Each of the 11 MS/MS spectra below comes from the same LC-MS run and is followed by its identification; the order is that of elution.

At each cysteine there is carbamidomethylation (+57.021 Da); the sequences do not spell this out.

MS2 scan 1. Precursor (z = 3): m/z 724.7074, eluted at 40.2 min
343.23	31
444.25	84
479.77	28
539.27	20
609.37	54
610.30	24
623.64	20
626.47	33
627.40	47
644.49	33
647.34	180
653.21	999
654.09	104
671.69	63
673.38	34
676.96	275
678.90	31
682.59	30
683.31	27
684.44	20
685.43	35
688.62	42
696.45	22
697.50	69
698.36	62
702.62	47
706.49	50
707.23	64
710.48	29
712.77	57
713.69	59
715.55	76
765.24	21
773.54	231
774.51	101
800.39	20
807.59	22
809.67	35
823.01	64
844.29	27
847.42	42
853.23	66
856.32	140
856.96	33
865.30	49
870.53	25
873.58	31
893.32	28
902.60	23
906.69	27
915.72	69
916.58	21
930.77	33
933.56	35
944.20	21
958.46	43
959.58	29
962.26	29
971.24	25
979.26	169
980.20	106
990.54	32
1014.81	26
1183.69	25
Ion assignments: 653.21 (y12++), 773.54 (y15++), 856.32 (b18-H2O++ or b18-NH3++), 444.25 (y4), 697.50 (b8), 343.23 (y3), 902.60 (y18++)
Assignment: GIVVVSAAGNSNIDACTVTPAR
Conf.: 99%
Not ruled out: none

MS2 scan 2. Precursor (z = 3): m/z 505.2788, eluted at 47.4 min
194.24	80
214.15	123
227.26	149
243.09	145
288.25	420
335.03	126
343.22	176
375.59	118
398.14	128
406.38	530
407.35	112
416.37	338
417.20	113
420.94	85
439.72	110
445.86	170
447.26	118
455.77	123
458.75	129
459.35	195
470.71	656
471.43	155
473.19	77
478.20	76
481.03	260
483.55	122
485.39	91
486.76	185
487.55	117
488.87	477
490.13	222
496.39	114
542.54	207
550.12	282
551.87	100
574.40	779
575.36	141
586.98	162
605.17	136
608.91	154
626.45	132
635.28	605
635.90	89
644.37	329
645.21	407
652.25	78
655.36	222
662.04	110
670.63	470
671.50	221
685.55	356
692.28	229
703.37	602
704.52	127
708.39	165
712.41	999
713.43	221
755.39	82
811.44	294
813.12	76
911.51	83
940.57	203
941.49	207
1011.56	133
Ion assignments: 712.41 (b7), 574.40 (y5), 470.71 (b9++), 703.37 (y6), 406.38 (b8++), 670.63 (b13++), 288.25 (y2), 416.37 (y3), 644.37 (y12++), 811.44 (b8), 550.12 (b11++), 655.36 (b6), 713.43 (b7 M+1), 940.57 (b9), 486.76 (y9++), 608.91 (y11++), 227.26 (b2), 575.36 (y5 M+1), 1011.56 (b10), 704.52 (y6 M+1), 417.20 (y3 M+1)
Assignment: LLADELGVEASQIR
Conf.: 99%
Not ruled out: none

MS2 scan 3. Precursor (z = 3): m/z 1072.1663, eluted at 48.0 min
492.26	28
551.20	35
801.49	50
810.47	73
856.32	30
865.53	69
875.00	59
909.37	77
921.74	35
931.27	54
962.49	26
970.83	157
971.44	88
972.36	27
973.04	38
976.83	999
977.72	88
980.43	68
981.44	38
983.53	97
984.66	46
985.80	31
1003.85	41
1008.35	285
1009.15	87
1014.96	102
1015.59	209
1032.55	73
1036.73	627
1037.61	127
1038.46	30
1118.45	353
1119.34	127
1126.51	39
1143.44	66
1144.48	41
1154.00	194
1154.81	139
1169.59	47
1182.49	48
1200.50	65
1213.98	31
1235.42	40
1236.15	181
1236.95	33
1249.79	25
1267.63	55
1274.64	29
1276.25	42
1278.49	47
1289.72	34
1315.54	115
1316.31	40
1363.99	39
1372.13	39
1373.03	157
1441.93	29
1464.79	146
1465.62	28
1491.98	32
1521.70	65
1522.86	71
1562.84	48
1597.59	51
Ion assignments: 976.83 (y27+++), 1036.73 (y20++), 1118.45 (y21++), 1008.35 (y19++), 1154.00 (y22++), 1315.54 (y24++), 1014.96 (y28+++), 983.53 (y9), 909.37 (b8), 980.43 (b9), 1143.44 (b10), 1521.70 (y28++), 931.27 (y17++), 1182.49 (b11-H2O), 984.66 (y9 M+1), 1144.48 (b10 M+1), 1235.42 (y23++), 1372.13 (y25++), 1126.51 (b10-NH3), 981.44 (b9 M+1), 1274.64 (y11)
Assignment: TADPSNCYAYGPGLEGADTYQPAHFTIVAK
Conf.: 90%
Not ruled out: none

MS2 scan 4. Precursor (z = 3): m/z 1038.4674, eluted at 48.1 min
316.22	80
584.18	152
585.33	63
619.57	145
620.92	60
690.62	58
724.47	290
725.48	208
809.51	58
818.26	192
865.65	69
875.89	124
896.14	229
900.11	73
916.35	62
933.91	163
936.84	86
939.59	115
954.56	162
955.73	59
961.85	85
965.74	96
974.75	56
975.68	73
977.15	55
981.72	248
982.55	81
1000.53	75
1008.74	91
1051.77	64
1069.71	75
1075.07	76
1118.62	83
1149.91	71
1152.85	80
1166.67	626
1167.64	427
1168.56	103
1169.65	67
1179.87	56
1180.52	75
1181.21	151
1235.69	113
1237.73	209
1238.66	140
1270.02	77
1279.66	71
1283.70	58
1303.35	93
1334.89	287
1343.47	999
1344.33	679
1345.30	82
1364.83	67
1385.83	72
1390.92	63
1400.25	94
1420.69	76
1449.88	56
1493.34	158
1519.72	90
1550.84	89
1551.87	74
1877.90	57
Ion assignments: 1343.47 (y23++), 1166.67 (y9), 1167.64 (y9 M+1), 981.72 (y16++), 896.14 (y23+++), 1237.73 (y10), 818.26 (y13++), 933.91 (y24+++), 954.56 (y7), 584.18 (y9++ or y14+++), 619.57 (y10++), 1238.66 (y10 M+1), 965.74 (b18-H2O++), 1152.85 (b11), 316.22 (b3), 1069.71 (y8), 1000.53 (y26+++), 865.65 (b16++), 1364.83 (b13), 1390.92 (y24-H2O++), 955.73 (y7 M+1), 974.75 (b18++)
Assignment: DTVIPTKPDGQPDDSYFAPDCFHFSEK
Conf.: 90%
Not ruled out: none

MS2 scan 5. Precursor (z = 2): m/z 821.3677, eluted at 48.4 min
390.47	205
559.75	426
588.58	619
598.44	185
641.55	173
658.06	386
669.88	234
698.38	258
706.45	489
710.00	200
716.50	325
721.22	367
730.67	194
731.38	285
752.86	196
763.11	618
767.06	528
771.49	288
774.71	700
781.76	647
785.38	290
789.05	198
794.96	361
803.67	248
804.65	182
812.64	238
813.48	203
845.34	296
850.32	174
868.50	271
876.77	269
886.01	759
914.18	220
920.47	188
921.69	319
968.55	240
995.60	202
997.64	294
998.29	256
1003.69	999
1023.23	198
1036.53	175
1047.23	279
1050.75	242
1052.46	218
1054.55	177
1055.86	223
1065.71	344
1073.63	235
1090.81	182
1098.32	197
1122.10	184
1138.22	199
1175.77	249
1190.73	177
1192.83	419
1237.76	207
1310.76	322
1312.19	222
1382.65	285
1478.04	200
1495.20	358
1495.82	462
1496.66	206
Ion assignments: 774.71 (y7), 588.58 (y5), 1495.82 (b13), 721.22 (b6), 921.69 (y8), 1382.65 (b12), 868.50 (b7), 1050.75 (y9), 812.64 (prec-H2O++), 1496.66 (b13 M+1), 390.47 (b3), 1054.55 (b9), 1036.53 (b9-H2O), 850.32 (b7-H2O)
Assignment: (pyro)-QDYSDEFSVQEALK
Conf.: 98%
Not ruled out: none

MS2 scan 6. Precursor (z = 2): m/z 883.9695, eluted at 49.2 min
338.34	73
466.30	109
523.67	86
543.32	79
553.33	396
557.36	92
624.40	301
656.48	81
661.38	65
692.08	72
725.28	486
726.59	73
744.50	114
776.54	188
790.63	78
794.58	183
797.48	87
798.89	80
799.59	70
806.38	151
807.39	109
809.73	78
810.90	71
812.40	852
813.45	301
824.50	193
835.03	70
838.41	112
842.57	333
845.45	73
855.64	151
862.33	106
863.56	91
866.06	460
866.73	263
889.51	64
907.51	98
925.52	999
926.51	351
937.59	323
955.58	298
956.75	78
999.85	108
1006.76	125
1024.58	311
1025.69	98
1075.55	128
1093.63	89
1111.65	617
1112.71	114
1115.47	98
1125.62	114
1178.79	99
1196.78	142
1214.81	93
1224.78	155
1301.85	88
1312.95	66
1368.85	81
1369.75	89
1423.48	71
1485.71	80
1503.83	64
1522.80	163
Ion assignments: 925.52 (y9), 812.40 (y8), 1111.65 (y11), 725.28 (y7), 553.33 (y5), 926.51 (y9 M+1), 842.57 (b9), 937.59 (b10-H2O), 1024.58 (y10), 813.45 (y8 M+1), 624.40 (y6), 955.58 (b10), 824.50 (b9-H2O), 1224.78 (y12), 1196.78 (b13-H2O), 1112.71 (y11 M+1), 1125.62 (b12-H2O), 466.30 (y4), 907.51 (y9-H2O), 1025.69 (y10 M+1), 1214.81 (b13), 1093.63 (y11-H2O), 1301.85 (b14), 1368.85 (y14), 656.48 (b7), 798.89 (y16++), 543.32 (b6), 956.75 (b10 M+1), 1503.83 (b16-H2O)
Assignment: VAIDGSLSVLSTASGYAR
Conf.: 99%
Not ruled out: none

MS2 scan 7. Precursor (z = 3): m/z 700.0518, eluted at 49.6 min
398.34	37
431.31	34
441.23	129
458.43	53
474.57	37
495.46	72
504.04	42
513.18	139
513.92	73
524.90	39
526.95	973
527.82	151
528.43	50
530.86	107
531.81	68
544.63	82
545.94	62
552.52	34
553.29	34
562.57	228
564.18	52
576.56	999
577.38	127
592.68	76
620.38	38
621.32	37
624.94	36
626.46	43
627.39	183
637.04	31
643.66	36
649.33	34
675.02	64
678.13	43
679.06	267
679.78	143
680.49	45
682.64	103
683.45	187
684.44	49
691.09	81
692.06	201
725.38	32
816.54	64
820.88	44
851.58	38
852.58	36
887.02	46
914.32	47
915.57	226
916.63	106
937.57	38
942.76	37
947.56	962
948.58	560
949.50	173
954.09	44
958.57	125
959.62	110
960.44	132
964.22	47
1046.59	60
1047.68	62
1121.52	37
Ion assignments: 576.56 (b11++), 526.95 (b10++), 947.56 (y8), 948.58 (y8 M+1), 915.57 (b9), 916.63 (b9 M+1), 816.54 (b8), 1046.59 (y9), 458.43 (b9++), 624.94 (b12++)
Assignment: RITIM(ox)GGAVHVPGNLFFPR
Conf.: 90%
Not ruled out: none

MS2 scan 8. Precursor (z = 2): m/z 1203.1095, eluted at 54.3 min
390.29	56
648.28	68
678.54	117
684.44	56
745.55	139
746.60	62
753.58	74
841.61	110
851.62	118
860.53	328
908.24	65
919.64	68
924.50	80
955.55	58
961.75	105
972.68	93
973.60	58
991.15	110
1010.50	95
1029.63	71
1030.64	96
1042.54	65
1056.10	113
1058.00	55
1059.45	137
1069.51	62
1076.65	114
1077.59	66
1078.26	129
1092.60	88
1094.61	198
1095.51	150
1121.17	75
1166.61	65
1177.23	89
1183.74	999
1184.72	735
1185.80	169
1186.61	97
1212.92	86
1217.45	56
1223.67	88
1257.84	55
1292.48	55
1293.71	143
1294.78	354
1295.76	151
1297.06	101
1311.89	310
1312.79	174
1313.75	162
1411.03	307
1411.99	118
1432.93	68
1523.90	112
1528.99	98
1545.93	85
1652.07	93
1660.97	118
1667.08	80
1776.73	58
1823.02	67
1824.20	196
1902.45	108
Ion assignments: 1183.74 (y10), 1184.72 (y10 M+1), 1294.78 (y11-NH3), 860.53 (y7), 1311.89 (y11), 1411.03 (y12), 1094.61 (b11), 1312.79 (y11 M+1), 1295.76 (y11-NH3 M+1), 1095.51 (b11 M+1), 1293.71 (y11-H2O), 745.55 (y6), 1078.26 (y20++), 1411.99 (y12 M+1), 1660.97 (b16), 1076.65 (b11-H2O), 1523.90 (y13), 991.15 (y18++), 1652.07 (y14), 1545.93 (b15), 753.58 (y13-H2O++), 1432.93 (b14), 1823.02 (y16), 1166.61 (y10-NH3), 746.60 (y6 M+1), 973.60 (y8), 955.55 (y8-H2O), 390.29 (y3)
Assignment: YSSSGTGNQLVQPLLDNQIGWK
Conf.: 99%
Not ruled out: none

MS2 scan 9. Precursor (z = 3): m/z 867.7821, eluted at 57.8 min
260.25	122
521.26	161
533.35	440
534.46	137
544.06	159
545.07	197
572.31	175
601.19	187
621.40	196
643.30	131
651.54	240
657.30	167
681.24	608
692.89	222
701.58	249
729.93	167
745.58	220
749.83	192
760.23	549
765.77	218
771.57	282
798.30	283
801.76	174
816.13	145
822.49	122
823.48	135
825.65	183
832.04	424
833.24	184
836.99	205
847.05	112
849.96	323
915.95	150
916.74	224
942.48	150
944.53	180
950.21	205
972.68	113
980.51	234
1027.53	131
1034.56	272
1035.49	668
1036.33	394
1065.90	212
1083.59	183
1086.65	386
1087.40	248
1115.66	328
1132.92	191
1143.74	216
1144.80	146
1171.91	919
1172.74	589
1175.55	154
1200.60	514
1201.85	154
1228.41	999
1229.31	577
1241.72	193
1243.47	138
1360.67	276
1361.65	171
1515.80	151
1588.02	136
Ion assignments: 1228.41 (b25++), 1171.91 (b24++), 1035.49 (b22++), 681.24 (y12++), 760.23 (y14++), 1200.60 (y11), 533.35 (y4), 1086.65 (y9), 771.57 (b8), 1360.67 (y12), 701.58 (b15++), 745.58 (y6), 1143.74 (y10), 621.40 (b14++), 1241.72 (b14), 601.19 (b6 or y11++), 1083.59 (b12), 572.31 (y10++), 1361.65 (y12 M+1), 729.93 (b16++), 544.06 (y9++), 1515.80 (b17), 915.95 (y18++), 1144.80 (y10 M+1), 534.46 (y4 M+1), 260.25 (y2), 972.68 (y19++)
Assignment: KAACAVGIAGAISACGGPEDLVCILK
Conf.: 99%
Not ruled out: none

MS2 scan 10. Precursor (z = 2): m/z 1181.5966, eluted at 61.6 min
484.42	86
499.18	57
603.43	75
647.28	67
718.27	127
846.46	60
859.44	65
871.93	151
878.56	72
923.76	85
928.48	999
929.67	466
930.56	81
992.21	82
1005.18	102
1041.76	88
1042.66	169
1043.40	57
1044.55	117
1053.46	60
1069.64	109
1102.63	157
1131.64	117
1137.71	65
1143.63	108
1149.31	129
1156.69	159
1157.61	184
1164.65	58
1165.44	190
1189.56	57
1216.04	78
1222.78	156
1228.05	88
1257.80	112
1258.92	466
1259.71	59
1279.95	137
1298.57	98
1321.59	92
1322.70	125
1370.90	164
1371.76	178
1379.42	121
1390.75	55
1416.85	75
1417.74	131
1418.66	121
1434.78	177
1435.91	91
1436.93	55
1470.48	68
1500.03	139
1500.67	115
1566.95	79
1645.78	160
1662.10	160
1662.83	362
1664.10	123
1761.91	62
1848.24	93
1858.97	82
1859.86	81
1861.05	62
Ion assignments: 928.48 (y8), 929.67 (y8 M+1), 1434.78 (b14), 1370.90 (y12), 1662.10 (y14), 1156.69 (y10), 1417.74 (b14-NH3), 718.27 (y6), 1418.66 (b14-NH3 M+1), 1257.80 (y11), 1321.59 (b13), 1435.91 (b14 M+1), 1041.76 (y9), 1858.97 (b18), 1859.86 (b18 M+1), 603.43 (y5), 1416.85 (b14-H2O), 846.46 (b9-H2O), 1189.56 (b12-NH3)
Assignment: ATGGEDAVYQLTDLPLDVESLR
Conf.: 90%
Not ruled out: none

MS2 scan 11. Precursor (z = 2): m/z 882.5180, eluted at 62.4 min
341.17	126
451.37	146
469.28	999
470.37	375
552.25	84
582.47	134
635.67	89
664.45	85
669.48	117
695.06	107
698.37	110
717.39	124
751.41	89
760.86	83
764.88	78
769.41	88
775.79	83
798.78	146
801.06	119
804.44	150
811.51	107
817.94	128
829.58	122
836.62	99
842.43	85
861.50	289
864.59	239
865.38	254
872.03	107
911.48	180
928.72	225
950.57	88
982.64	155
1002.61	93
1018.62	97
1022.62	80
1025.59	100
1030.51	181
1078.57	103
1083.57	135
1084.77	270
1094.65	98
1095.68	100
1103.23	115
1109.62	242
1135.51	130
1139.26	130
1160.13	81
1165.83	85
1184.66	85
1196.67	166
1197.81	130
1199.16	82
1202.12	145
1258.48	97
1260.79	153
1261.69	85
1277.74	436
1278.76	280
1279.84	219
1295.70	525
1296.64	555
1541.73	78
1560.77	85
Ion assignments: 469.28 (y5), 1295.70 (b12), 1277.74 (b12-H2O), 470.37 (y5 M+1), 911.48 (y9), 1196.67 (y12), 982.64 (y10), 1083.57 (y11), 582.47 (y6), 1197.81 (y12 M+1), 341.17 (b3), 669.48 (y7), 1078.57 (b10-NH3), 1095.68 (b10), 769.41 (y15++), 664.45 (b6-NH3), 1560.77 (b15)
Assignment: ILNNLLTAIESIPPAGK
Conf.: 99%
Not ruled out: none

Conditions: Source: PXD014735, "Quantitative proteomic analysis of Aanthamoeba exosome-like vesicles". Source species: Acanthamoeba castellanii. The study characterises extracellular vesicles released by the free-living amoeba Acanthamoeba castellanii and tests their effects on host cells. Vesicles purified from culture supernatant were profiled by label-free LC-MS/MS proteomics in a single run. Recorded for this sample: strain: ATCC 30010; material: extracellular vesicles from culture supernatant; medium: PYG medium (proteose peptone yeast extract glucose); extract: exosome-like vesicle protein, trypsin digest, desalted. For digestion, trypsin was used. Fragment spectra were generated by CID and measured on LTQ Orbitrap. Fragment tolerance: 0.5 m/z.